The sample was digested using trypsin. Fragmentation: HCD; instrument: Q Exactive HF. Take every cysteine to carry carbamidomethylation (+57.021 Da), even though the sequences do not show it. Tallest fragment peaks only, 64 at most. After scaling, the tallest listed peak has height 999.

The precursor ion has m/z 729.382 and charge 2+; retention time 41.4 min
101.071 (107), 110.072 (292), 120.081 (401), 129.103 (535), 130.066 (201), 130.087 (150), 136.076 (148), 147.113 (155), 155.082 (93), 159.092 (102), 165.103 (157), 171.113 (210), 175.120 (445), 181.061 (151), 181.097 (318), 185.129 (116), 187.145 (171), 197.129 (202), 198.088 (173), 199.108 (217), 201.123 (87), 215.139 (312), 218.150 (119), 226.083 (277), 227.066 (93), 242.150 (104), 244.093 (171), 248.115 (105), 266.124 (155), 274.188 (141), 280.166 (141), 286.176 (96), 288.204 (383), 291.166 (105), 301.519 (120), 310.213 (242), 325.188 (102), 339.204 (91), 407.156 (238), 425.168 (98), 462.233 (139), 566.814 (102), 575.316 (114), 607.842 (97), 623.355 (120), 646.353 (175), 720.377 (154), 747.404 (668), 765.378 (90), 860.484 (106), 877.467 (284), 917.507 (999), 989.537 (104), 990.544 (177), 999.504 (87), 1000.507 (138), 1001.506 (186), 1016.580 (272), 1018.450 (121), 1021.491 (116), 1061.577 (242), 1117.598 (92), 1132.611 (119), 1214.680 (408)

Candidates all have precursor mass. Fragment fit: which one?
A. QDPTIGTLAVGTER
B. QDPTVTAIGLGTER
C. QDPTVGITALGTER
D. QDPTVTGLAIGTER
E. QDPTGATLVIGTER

C, namely QDPTVGITALGTER.

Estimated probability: 90%
Assigned peaks: 175.120 = y1 | 462.233 = y4 | 575.316 = y5 | 646.353 = y6 | 747.404 = y7 | 860.484 = y8 | 917.507 = y9 | 1016.580 = y10 | 1214.680 = y12 | 607.842 = y12^2+ | 244.093 = b2 | 226.083 = b2-H2O | 227.066 = b2-NH3 | 425.168 = b4-NH3 | 101.071 = a1 | 720.377 = prec-H2O^2+ | 242.150 = internal-ALG | 286.176 = internal-ITA